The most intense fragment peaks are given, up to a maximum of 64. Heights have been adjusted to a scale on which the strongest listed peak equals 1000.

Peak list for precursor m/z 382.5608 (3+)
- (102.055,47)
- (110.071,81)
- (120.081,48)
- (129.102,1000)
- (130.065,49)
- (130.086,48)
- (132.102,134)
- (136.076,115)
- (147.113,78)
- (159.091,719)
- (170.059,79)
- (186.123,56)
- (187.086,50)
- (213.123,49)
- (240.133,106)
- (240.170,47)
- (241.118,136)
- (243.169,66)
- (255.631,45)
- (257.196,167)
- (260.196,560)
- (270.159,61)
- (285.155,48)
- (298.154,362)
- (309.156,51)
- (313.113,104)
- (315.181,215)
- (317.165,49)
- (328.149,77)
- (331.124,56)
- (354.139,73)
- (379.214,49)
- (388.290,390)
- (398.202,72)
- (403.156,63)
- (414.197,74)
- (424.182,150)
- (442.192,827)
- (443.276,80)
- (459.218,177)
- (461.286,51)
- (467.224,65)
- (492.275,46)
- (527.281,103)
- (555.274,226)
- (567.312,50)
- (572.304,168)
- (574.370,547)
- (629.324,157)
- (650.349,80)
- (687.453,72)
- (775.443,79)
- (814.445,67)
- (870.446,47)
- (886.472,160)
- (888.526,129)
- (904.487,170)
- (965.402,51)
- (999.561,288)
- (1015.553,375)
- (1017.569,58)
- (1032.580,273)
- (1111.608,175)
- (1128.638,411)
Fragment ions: 132.102 [y1], 260.196 [y2], 388.290 [y3], 574.370 [y4], 687.453 [y5], 888.526 [y7], 1017.569 [y8], 459.218 [b4], 572.304 [b5], 886.472 [b7], 243.169 [y2-17], 999.561 [y8-18], 240.133 [b2-18], 241.118 [b2-17], 328.149 [b3-17], 442.192 [b4-17], 555.274 [b5-17], 257.196 [internal-KK], 313.113 [internal-ESN-18], 315.181 [internal-WK], 331.124 [internal-ESN], 443.276 [internal-WKK], 102.055 [Imm-E], 159.091 [Imm-W]
Best match: KESNIWKKL
ID confidence: almost certain, 99%
Molecular formula: C53H88N14O14
Mass error: +0.1 ppm
Bond coverage: 7 of 8
Protein match: Spatacsin (SPG11, Q96JI7)
Position in protein: 678-686
Species: Homo sapiens
Neutral mass: 1144.661 Da
Order taken from the database: S3-N4

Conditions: Species sampled: Homo sapiens. Conditions of this sample: strain: C8166; material: T cell line cells; treatment: HIV-1 IIIB infection; extract: HLA class I-bound peptides (W6/32 immunoprecipitation). Peptides analyzed as is, no protease digest. Mass spectrometer: Orbitrap Fusion Lumos.